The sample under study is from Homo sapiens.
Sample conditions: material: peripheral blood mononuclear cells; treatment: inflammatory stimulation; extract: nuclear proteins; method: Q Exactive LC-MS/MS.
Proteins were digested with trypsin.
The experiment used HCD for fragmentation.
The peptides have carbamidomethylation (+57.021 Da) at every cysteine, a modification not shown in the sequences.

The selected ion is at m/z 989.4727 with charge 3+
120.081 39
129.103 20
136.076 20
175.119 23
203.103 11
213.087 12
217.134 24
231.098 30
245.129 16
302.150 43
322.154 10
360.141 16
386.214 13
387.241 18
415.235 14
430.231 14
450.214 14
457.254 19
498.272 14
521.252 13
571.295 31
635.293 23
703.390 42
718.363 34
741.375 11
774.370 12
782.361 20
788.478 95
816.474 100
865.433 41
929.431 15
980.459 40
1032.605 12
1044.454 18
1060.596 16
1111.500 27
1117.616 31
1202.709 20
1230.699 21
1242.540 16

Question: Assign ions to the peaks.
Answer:
120.081 → imm F
136.076 → imm Y
175.119 → y1
203.103 → internal TE-CO
213.087 → internal TE-H2O
217.134 → b3++
231.098 → internal TE
245.129 → internal PF
302.150 → internal PFG
322.154 → y2
360.141 → internal TEE
386.214 → y3-CH4SO
415.235 → internal IPFG
450.214 → y3
457.254 → y4-CH4SO
521.252 → y4
571.295 → y5-CH4SO
635.293 → y5
703.390 → b6
718.363 → y6-CH4SO
782.361 → y6
788.478 → a7
816.474 → b7
865.433 → y7-CH4SO
929.431 → y7
980.459 → y8-CH4SO
1032.605 → a9
1044.454 → y8
1060.596 → b9
1111.500 → y9-CH4SO
1117.616 → b10
1202.709 → a11
1230.699 → b11
1242.540 → y10-CH4SO

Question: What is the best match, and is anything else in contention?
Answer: RLYVGNIPFGITEEAMMDFFNAQM[Oxidation]R
Probability: 99%